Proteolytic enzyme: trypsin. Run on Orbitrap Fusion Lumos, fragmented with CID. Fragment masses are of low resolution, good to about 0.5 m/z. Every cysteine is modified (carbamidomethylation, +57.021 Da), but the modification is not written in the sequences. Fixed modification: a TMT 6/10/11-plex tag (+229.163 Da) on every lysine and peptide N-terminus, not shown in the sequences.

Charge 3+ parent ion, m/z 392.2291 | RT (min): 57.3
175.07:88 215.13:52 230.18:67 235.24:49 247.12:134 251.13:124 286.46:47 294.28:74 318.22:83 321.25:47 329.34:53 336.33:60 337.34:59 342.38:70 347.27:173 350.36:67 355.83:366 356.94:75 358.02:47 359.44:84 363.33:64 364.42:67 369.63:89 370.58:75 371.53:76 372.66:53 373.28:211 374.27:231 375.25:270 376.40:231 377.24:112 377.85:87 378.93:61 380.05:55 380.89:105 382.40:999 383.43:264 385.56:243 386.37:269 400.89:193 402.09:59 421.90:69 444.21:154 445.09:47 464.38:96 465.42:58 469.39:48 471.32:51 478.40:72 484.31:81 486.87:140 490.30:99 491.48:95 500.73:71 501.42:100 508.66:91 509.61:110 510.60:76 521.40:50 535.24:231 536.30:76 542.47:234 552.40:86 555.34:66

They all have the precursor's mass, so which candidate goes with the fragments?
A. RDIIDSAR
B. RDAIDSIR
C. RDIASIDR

Which one? B, RDAIDSIR.

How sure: 0.99
Matched peaks: 175.07 y1, 375.25 y3, 400.89 b5^2+, 444.21 b6^2+, 484.31 b2-NH3, 490.30 y4, 501.42 b2